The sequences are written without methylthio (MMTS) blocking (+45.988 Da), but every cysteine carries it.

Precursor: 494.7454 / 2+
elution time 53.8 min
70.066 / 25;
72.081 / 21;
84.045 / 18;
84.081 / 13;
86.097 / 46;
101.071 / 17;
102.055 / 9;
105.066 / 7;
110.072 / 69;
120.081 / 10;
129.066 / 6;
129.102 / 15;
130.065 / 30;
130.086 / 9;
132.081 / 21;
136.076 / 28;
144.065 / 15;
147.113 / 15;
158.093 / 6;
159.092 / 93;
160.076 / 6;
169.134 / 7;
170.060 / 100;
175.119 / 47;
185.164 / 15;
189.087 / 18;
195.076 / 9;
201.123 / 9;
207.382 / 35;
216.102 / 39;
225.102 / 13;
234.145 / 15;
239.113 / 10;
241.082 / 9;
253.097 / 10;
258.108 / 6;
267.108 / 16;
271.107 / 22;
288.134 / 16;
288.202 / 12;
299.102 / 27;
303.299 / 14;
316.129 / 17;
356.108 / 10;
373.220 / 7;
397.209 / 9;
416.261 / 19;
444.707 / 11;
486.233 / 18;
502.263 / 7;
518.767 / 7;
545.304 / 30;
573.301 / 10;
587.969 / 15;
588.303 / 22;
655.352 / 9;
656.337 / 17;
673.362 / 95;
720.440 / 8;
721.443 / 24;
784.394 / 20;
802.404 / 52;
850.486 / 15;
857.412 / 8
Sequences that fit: {"WEQEQIR": 0.99}
Elemental formula: C43H65N13O14 | Intensity explained: 40% | Backbone bonds with an ion: 6 of 6 | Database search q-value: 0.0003 | Protein: PAX3- and PAX7-binding protein 1 (Paxbp1, P58501) | Position in protein: 314-320
Annotation:
70.066 / 25 ?;
72.081 / 21 ?;
84.045 / 18 imm(E-H2O);
84.081 / 13 ?;
86.097 / 46 imm(L/I);
101.071 / 17 imm(Q);
102.055 / 9 imm(E);
105.066 / 7 ?;
110.072 / 69 ?;
120.081 / 10 ?;
129.066 / 6 ?;
129.102 / 15 ?;
130.065 / 30 ?;
130.086 / 9 ?;
132.081 / 21 ?;
136.076 / 28 ?;
144.065 / 15 ?;
147.113 / 15 ?;
158.093 / 6 y(1)-NH3;
159.092 / 93 imm(W);
160.076 / 6 ?;
169.134 / 7 ?;
170.060 / 100 ?;
175.119 / 47 y(1);
185.164 / 15 ?;
189.087 / 18 ?;
195.076 / 9 ?;
201.123 / 9 ?;
207.382 / 35 ?;
216.102 / 39 ?;
225.102 / 13 ?;
234.145 / 15 ?;
239.113 / 10 ?;
241.082 / 9 ?;
253.097 / 10 ?;
258.108 / 6 ?;
267.108 / 16 ?;
271.107 / 22 ?;
288.134 / 16 a(2);
288.202 / 12 y(2);
299.102 / 27 ?;
303.299 / 14 ?;
316.129 / 17 b(2);
356.108 / 10 ?;
373.220 / 7 ?;
397.209 / 9 ?;
416.261 / 19 y(3);
444.707 / 11 ?;
486.233 / 18 p-NH3 2+;
502.263 / 7 ?;
518.767 / 7 ?;
545.304 / 30 y(4);
573.301 / 10 ?;
587.969 / 15 ?;
588.303 / 22 ?;
655.352 / 9 y(5)-H2O;
656.337 / 17 y(5)-NH3;
673.362 / 95 y(5);
720.440 / 8 ?;
721.443 / 24 ?;
784.394 / 20 y(6)-H2O;
802.404 / 52 y(6);
850.486 / 15 ?;
857.412 / 8 ?

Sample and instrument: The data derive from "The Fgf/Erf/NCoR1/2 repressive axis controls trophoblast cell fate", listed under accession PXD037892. This one is from Mus musculus. Sample conditions: strain: TSGFP trophoblast stem cell line; material: trophoblast stem cells; genotype: Tbl1x-3xFlag overexpression; treatment: PD0325901; dose: 3 µM; extract: anti-FLAG co-immunoprecipitation of nuclear extract, on-bead digest; method: Q Exactive HF. Protease: trypsin. These are HCD spectra.